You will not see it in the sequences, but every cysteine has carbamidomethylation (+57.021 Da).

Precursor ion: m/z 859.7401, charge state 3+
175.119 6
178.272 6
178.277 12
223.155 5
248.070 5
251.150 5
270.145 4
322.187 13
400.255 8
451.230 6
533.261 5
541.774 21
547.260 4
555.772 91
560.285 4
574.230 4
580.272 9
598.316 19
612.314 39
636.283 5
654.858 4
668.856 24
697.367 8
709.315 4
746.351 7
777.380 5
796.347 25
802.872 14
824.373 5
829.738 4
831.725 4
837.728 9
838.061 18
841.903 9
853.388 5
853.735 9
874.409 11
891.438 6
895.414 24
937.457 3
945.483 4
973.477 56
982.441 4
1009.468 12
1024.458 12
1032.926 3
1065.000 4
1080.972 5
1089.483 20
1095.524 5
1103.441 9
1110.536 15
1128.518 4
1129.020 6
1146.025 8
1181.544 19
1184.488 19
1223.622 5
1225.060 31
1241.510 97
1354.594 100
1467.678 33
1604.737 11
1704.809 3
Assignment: KSALCGEQVHILGCEVSEEEFR [99%]
Modifications: only the fixed ones; Elemental formula: C108H173N31O38S2; Theoretical neutral mass: 2576.1999 Da; Mass error: -0.6 ppm; Cleavages seen: 20 of 21; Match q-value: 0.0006; Neutral mass: 2576.198 Da
Assigned peaks:
175.119: y1
322.187: y2
451.230: y3
580.272: y4
709.315: y5
796.347: y6
895.414: y7
1024.458: y8
1184.488: y9
1241.510: y10
1354.594: y11
1467.678: y12
1604.737: y13
802.872: y13++
1009.468: y17++
1089.483: y18++
1146.025: y19++
1181.544: y20++
1225.060: y21++
400.255: b4
560.285: b5
746.351: b7
874.409: b8
973.477: b9
1110.536: b10
555.772: b10++
1223.622: b11
612.314: b11++
668.856: b12++
697.367: b13++
777.380: b14++
841.903: b15++
891.438: b16++
1128.518: b20++
1080.972: y18-NH3++
270.145: b3-NH3
547.260: b10-NH3++
945.483: a9
853.735: p-H2O+++
223.155: internal HI-CO
251.150: internal HI
1129.020: b20++ isotope

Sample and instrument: Cleavage enzyme: trypsin. Measured on Orbitrap Fusion Lumos.